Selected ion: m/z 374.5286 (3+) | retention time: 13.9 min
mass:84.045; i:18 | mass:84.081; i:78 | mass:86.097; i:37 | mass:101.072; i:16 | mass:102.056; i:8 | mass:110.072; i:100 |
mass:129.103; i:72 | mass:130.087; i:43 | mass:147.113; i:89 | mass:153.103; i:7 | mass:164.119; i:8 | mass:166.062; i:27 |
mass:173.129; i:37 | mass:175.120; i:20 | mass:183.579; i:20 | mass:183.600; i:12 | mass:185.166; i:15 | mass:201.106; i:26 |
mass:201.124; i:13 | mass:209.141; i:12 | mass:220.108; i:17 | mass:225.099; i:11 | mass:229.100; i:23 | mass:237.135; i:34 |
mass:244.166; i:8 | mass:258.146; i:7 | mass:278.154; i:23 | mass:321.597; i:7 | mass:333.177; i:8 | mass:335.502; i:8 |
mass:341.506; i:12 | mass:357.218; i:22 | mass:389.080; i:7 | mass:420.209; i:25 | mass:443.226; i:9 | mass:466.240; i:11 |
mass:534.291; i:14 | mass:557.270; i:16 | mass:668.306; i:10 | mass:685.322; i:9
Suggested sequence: VHSLQHSGEK, probability 99%
Calculated monoisotopic mass: 1120.5625 Da
Intensity explained: 72%
Measured neutral mass: 1120.564 Da
Order not shown by the fragments: S3-L4, G8-E9
Peaks accounted for: imm. E-H2O at 84.05 | imm. K-NH3 at 84.08 | imm. L/I at 86.10 | imm. Q at 101.07 | imm. E at 102.06 | imm. H at 110.07 | y1-H2O at 129.10 | y1-NH3 at 130.09 | y1 at 147.11 | SL-CO internal at 173.13 | SL internal at 201.12 | a2 at 209.14 | HS internal at 225.10 | b2 at 237.14 | y2-H2O at 258.15 | y3 at 333.18 | y9 3+ at 341.51 | y4 at 420.21 | y8 2+ at 443.23 | HSLQ internal at 466.24 | y5 at 557.27 | y6-NH3 at 668.31 | y6 at 685.32

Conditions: Material from Homo sapiens was analysed. Enzymatic digestion was performed using trypsin. Fragmentation used: HCD.